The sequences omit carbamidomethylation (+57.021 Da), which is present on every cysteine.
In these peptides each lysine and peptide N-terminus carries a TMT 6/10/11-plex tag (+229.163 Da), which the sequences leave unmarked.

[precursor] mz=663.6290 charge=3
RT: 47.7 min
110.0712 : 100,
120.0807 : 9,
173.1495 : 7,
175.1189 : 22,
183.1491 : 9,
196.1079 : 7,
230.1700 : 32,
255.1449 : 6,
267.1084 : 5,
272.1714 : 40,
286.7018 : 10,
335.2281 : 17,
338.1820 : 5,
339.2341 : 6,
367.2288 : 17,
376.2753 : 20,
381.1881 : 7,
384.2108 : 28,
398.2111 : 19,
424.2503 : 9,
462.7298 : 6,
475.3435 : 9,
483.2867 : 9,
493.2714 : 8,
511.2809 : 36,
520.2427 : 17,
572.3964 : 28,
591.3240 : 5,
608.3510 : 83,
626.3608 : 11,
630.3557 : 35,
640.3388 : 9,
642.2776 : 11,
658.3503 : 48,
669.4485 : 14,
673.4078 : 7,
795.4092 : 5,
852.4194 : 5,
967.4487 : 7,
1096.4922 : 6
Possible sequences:
  HGSFHEDEDPIGS(ph)PR [99%]
PTMs: phosphorylation on S13
Theoretical neutral mass: 1987.8628 Da
Error: +1.2 ppm
Matched intensity: 75%
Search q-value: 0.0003
Protein match: Msx2-interacting protein (SPEN, Q96T58)
Residues: 1266-1280
Residues whose order the peaks leave open: E8-D9, P10-S13
Ions assigned: Imm-H (110.0712) | y6-98 (608.3510) | b4 (658.3503) | y2 (272.1714) | b3 (511.2809) | a4 (630.3557) | tag ion (230.1700) | y1 (175.1189) | b5^2+ (398.2111) | b1 (367.2288) | b7^2+ (520.2427) | b9^2+ (642.2776) | Imm-F (120.0807) | b2 (424.2503) | a3 (483.2867) | b4-18 (640.3388) | b3-18 (493.2714) | y9-98 (967.4487) | a1 (339.2341) | y2-17 (255.1449) | b6^2+ (462.7298) | y10-98 (1096.4922) | int HE (267.1084) | y8-98 (852.4194) | b5 (795.4092)

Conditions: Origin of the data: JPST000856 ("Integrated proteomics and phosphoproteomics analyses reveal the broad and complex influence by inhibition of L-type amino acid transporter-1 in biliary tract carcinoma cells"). The sample was prepared from Homo sapiens. Sample details: strain: KKU-055; material: biliary tract cancer cells; extract: IMAC phosphopeptide enrichment. Proteolysis: trypsin. The spectra were recorded on Q Exactive.